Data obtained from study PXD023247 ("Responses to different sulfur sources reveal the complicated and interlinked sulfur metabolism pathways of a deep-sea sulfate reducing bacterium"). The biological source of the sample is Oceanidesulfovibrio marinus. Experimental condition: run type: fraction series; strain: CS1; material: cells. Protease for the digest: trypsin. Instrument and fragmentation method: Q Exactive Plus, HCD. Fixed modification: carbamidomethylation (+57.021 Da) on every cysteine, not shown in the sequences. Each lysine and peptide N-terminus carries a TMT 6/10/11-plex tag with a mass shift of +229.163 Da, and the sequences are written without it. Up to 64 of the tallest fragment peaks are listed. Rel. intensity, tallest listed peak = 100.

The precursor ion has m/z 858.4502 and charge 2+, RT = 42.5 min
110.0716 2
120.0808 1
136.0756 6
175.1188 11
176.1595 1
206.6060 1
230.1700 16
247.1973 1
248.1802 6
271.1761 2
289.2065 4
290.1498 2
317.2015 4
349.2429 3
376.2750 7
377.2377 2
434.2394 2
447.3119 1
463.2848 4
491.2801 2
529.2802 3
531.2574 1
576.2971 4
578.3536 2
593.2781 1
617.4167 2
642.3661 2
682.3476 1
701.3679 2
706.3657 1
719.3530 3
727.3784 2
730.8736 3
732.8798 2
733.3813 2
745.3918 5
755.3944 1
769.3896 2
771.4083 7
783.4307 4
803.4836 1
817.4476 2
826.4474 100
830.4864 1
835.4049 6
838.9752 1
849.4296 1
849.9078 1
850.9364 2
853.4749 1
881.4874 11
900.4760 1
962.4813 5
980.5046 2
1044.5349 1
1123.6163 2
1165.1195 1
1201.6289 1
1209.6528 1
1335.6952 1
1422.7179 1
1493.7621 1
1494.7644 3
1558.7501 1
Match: SM[Oxidation]ELEPGYLYLR
Confidence: good
Mods: oxidation on M2 | Calculated monoisotopic mass: 1714.8803 Da | Mass error: +3.2 ppm | Matched intensity: 64% | Bonds covered: 5 of 11 | Order not shown by the fragments: M2-E3, P6-L11
Fragment assignments: 136.08 is imm(Y); 175.12 is y1+; 230.17 is whole tag; 271.18 is y2-NH3+; 289.21 is a1+; 317.20 is b1+; 434.24 is y3-NH3+; 529.28 is b3-CH4SO+; 593.28 is b3+; 642.37 is b4-CH4SO+; 706.37 is b4+; 771.41 is b5-CH4SO+; 826.45 is prec-CH4SO++; 835.40 is b5+; 881.49 is y7+; 1123.62 is y9+; 1201.63 is b9-CH4SO+; 1335.70 is y11-CH4SO+